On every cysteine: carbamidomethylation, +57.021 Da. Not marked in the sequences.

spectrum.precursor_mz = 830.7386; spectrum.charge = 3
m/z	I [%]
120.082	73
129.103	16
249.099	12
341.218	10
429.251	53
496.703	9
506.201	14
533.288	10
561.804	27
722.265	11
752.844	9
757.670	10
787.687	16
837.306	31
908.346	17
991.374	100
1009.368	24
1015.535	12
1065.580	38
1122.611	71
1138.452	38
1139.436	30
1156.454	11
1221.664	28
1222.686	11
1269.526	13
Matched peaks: 429.251 = y4 | 1065.580 = y9 | 533.288 = y9++ | 1122.611 = y10 | 561.804 = y10++ | 1221.664 = y11 | 249.099 = b2 | 506.201 = b4 | 722.265 = b6 | 837.306 = b7 | 908.346 = b8 | 1009.368 = b9 | 1156.454 = b10 | 1269.526 = b11 | 129.103 = y1-H2O | 991.374 = b9-H2O | 1138.452 = b10-H2O | 1139.436 = b10-NH3 | 752.844 = b14-H2O++ | 120.082 = Imm-F
Shortlist:
#1 [-17.0265]-QHEQSEDATFIVGPYTFKPGQK	0.99
Modifications: cyclisation to pyroglutamate on the N-terminus
Molecular formula: C113H164N28O36
Theoretical neutral mass: 2489.1863 Da
Precursor error: +3.1 ppm
Source protein: DNA-binding response regulator (BruAb1_1981, Q57AP9)
Position in protein: 122-143
Neutral mass: 2489.194 Da
Order taken from the database: Q1-H2, E3-Q4, S5-E6, P14-K18, P19-K22

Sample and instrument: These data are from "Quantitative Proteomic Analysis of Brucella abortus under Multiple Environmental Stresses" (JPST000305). Taxonomy: Brucella abortus. Experimental condition: strain: 104-M; material: cells. Proteolytic enzyme: trypsin. Instrument of acquisition: Q Exactive.